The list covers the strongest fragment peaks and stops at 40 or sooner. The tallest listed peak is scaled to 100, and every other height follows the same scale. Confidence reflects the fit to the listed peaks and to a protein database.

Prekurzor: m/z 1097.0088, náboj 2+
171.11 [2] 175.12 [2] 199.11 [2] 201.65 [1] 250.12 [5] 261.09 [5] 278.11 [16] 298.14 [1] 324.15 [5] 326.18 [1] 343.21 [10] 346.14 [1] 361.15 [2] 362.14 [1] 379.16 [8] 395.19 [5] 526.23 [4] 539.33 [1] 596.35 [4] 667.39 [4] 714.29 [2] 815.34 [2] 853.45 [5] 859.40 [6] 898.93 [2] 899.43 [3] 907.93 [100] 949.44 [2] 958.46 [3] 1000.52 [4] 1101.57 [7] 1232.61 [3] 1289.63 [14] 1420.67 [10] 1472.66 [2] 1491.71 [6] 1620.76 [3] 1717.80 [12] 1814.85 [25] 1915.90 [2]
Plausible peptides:
1. NYTPPEAMGMTFGEAGPVPAR: secure
Modifications: none
Formula: C96H145N25O30S2
Theoretical neutral mass: 2192.0031 Da
Precursor error: -0.0 ppm
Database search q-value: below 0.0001
Species: Paracoccus denitrificans
Measured neutral mass: 2192.003 Da
Residues the ladder does not order: N1-Y2, G13-E14, P17-V18, P19-A20
Fragment matches:
- y1, 175.12
- y3, 343.21
- y5, 539.33
- y6, 596.35
- y7, 667.39
- y9, 853.45
- y10, 1000.52
- y11, 1101.57
- y12, 1232.61
- y13, 1289.63
- y14, 1420.67
- y15, 1491.71
- y16, 1620.76
- y17, 1717.80
- y17²⁺, 859.40
- y18, 1814.85
- y18²⁺, 907.93
- y19, 1915.90
- y19²⁺, 958.46
- b2, 278.11
- b3, 379.16
- y3-NH3, 326.18
- y18-H2O²⁺, 898.93
- y19-H2O²⁺, 949.44
- b2-NH3, 261.09
- b3-H2O, 361.15
- b3-NH3, 362.14
- a2, 250.12
- int. TP-CO, 171.11
- int. TP, 199.11
- int. PEA, 298.14
- int. PPE, 324.15
- int. PPEA, 395.19
- int. PPEAM, 526.23
- y18-H2O²⁺+i, 899.43

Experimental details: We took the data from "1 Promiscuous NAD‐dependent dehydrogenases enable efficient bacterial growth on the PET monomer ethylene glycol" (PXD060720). Species sampled: Paracoccus denitrificans SD1. Cell pellets lysed in detergent with heat and sonication, reduced (TCEP), alkylated (iodoacetamide), SP3 cleanup and tryptic digest, C18 desalting; nanoLC C18 reversed-phase, Orbitrap, data-independent acquisition. Recorded for this sample: material: cells. Protease: trypsin. The mass spectrometer used was Orbitrap Exploris 480, with HCD as the fragmentation method.